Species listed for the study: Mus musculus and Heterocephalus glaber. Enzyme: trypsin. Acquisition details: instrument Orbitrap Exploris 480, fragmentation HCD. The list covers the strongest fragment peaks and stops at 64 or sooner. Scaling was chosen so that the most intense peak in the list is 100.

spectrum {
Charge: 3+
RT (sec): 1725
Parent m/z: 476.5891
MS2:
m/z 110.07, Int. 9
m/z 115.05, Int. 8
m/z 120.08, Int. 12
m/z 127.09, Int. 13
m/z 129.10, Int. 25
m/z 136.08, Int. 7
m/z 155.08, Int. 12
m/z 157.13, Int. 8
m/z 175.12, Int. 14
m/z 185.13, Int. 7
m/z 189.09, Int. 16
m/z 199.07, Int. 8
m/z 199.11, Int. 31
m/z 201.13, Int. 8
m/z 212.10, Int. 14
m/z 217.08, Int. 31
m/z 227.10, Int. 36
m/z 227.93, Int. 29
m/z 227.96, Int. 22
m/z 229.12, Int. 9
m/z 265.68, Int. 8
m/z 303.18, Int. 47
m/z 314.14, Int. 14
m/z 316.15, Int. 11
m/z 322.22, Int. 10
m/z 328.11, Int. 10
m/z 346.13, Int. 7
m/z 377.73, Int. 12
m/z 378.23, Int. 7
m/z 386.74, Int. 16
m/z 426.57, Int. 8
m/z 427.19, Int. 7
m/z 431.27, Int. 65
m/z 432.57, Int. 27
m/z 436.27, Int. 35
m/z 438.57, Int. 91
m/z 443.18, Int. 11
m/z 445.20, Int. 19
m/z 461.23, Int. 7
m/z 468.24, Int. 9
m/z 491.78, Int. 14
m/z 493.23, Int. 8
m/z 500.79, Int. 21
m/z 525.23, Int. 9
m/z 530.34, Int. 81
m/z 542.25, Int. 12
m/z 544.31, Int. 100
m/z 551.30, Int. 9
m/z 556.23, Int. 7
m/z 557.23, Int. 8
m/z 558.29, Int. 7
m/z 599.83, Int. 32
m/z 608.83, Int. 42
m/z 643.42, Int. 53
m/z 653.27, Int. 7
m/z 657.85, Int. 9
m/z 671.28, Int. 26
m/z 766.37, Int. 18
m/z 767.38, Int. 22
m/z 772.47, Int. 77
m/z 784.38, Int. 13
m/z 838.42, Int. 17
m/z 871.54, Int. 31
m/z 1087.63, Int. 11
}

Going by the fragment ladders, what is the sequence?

With m/z 476.5891 and charge 3+, the precursor has a neutral mass of 1426.745 Da.

From a start of water plus a proton (19.018), the y ions read from the C-terminal end:
y1 175.12: +156.10 = R
y ion 303.18: +128.06 = a gap, perhaps Q, or A + G
y ion 431.27: +128.09 = K
y ion 530.34: +99.07 = V
y ion 643.42: +113.08 = L/I
y ion 772.47: +129.05 = E
y ion 871.54: +99.07 = V
y ion 1087.63: +216.09 = a gap, perhaps D + T, or E + S
Step from the last y ion to MH+: 340.12 = a stretch that the mass alone does not identify

Here is the b series, read from the N-terminus and starting from a proton (1.007):
b ion 115.05: +114.04 = maybe N, or G + G
b ion 212.10: +97.05 = P

Between the cleavages of b 212.10 and y 1087.63, by the precursor mass: 129.03 = E

So far the sequence reads (114.04 Da)PE(216.09 Da)VELVK(128.06 Da)R, with masses in place of the unread parts. Read L as L or I.

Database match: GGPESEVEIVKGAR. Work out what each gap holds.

114.04: GG, 114.043 by calculation
216.09: SE, 216.075 by calculation
128.06: GA, 128.059 by calculation
Peptide mass: 1426.742 Da (calculated).

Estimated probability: 0.99
Annotated peaks: y1 at 175.12, y3 at 303.18, y4 at 431.27, y5 at 530.34, y5 2+ at 265.68, y6 at 643.42, y6 2+ at 322.22, y7 at 772.47, y7 2+ at 386.74, y8 at 871.54, y8 2+ at 436.27, y9 2+ at 500.79, y10 at 1087.63, y10 2+ at 544.31, y11 2+ at 608.83, y12 3+ at 438.57, b2 at 115.05, b3 at 212.10, y7-H2O 2+ at 377.73, y7-NH3 2+ at 378.23, y9-H2O 2+ at 491.78, y11-H2O 2+ at 599.83, internal-GP-CO at 127.09, internal-GP at 155.08, internal-ES-CO at 189.09, internal-ES-H2O at 199.07, internal-PE-CO at 199.11, internal-EV-CO at 201.13, internal-ES at 217.08, internal-PE at 227.10, internal-EV at 229.12, internal-PES at 314.14, internal-SEV at 316.15, internal-ESE-H2O at 328.11, internal-ESE at 346.13, internal-PESE at 443.18, internal-ESEV at 445.20, internal-PESEV at 542.25